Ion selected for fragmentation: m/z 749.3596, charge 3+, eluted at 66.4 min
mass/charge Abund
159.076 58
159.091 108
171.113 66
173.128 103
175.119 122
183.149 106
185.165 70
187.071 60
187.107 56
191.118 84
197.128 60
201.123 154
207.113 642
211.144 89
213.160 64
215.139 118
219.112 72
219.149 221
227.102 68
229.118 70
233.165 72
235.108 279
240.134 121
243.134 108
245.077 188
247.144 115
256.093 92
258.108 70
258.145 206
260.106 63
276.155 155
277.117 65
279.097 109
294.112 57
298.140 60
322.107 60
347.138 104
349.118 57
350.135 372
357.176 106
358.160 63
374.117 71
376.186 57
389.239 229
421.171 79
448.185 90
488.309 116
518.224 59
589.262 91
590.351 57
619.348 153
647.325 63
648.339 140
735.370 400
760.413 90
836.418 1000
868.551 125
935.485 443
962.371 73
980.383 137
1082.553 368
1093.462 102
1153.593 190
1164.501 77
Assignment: AYDASVQ(+0.98)DELAFVTSC(+57.02)VLEK (confidence 0.95)
Modifications: deamidation on Q7 and carbamidomethylation on C16
Theoretical neutral mass: 2245.0460 Da
Error: +4.9 ppm
Cleavages seen: 13 of 19
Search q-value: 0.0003
Protein: Homoserine dehydrogenase (Cthe_1376, A3DF79)
Species: Acetivibrio thermocellus
Matched peaks: 836.418: y7; 207.113: a2; 935.485: y8; 735.370: y6; 350.135: b3; 1082.553: y9; 235.108: b2; 389.239: y3; 219.149: int. FV-CO; 258.145: y2-H2O; 1153.593: y10; 245.077: int. Q(+0.98)D; 276.155: y2; 201.123: int. VT; 648.339: y5; 980.383: b9; 215.139: int. EL-CO; 488.309: y4; 247.144: int. FV; 279.097: int. YD; 243.134: int. EL; 347.138: int. SC(+57.02)V; 173.128: int. VT-CO; 1093.462: b10; 589.262: b6-H2O; 448.185: int. VTSC(+57.02); 191.118: int. AF-CO; 421.171: b4; 1164.501: b11; 962.371: b9-H2O; 219.112: int. AF; 374.117: int. Q(+0.98)DE; 185.165: int. VL-CO; 229.118: int. VQ(+0.98); 213.160: int. VL; 358.160: int. DEL; 260.106: int. C(+57.02)V; 187.071: int. DA; 159.076: int. AS; 349.118: int. TSC(+57.02); 187.107: int. SV

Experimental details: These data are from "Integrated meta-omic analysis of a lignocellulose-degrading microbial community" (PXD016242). Sample details: organism: SEM1b microbial consortium (Ruminiclostridium thermocellum, Coprothermobacter proteolyticus, Methanothermobacter thermautotrophicus and others); material: cells from culture; medium: spruce cellulose medium; time: 23 h. Digest: trypsin. Note that the data were acquired on Q Exactive with HCD fragmentation.